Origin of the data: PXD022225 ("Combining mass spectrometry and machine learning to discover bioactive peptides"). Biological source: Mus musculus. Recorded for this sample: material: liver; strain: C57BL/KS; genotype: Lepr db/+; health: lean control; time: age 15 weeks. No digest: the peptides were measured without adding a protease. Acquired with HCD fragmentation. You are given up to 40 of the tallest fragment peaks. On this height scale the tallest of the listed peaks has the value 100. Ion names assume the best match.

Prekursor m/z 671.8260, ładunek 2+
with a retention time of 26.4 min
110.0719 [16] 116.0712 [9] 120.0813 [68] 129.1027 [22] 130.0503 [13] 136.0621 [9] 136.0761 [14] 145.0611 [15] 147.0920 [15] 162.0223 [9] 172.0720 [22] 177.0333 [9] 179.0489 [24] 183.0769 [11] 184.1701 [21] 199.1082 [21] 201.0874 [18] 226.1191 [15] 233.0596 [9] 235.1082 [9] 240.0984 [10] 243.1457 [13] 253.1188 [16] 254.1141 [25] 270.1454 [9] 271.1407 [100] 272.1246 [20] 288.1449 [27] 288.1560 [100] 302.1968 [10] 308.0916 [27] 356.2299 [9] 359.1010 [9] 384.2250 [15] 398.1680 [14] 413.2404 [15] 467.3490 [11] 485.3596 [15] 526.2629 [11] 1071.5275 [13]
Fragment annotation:
526.26  y4
1071.53  y10
201.09  b2 +[Acetyl]-AS
272.12  b3 +A
183.08  b2-H2O
254.11  b3-H2O
398.17  b5-H2O
110.07  immonium H
Possible identities:
- [Acetyl]-ASASGAMAKHEQI: very likely, 90%
Modifications: acetylation on the N-terminus; Precursor error: +2.0 ppm; Cleavages seen: 3 of 12; Protein match: Vesicle-associated membrane protein-associated protein A (Vapa, Q9WV55); Taxon: Mus musculus; Measured neutral mass: 1341.637 Da; Order not fixed by the main ion series: A1-S2, S4-K9, H10-I13